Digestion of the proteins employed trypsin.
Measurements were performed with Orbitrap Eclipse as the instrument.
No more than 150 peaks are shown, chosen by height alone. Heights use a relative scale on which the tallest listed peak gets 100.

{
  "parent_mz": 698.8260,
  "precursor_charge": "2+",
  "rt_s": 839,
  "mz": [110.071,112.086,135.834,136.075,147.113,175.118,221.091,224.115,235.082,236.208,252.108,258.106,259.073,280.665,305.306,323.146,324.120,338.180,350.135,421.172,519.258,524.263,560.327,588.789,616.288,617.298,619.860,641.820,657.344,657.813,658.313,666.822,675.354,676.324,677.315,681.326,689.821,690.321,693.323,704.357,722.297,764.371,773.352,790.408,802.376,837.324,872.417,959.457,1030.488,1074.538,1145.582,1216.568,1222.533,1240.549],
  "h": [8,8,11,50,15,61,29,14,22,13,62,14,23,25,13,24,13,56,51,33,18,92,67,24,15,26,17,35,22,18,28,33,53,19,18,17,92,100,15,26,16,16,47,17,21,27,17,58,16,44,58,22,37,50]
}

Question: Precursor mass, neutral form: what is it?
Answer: A neutral mass of 1395.637 Da follows from (m/z − 1.00728) × 2.

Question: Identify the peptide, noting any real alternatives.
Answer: YGEASVDDTQRR - 0.99

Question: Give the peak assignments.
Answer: Imm-R-NH3 at 112.086; Imm-Y at 136.075; y1+ at 175.118; b2+ at 221.091; b3+ at 350.135; b4+ at 421.172; y9++ at 524.263; y4+ at 560.327; y10++ at 588.789; y11++ at 617.298; y5-H2O+ at 657.344; y5+ at 675.354; parent-H2O++ at 689.821; parent-NH3++ at 690.321; b7+ at 722.297; y6-NH3+ at 773.352; b8+ at 837.324; y7-NH3+ at 872.417; y8-NH3+ at 959.457; y9-NH3+ at 1030.488; y11-NH3+ at 1216.568; b11+ at 1222.533

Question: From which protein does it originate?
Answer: Transmembrane protein (TGME49_226380, S8EXL5), residues 81 to 92.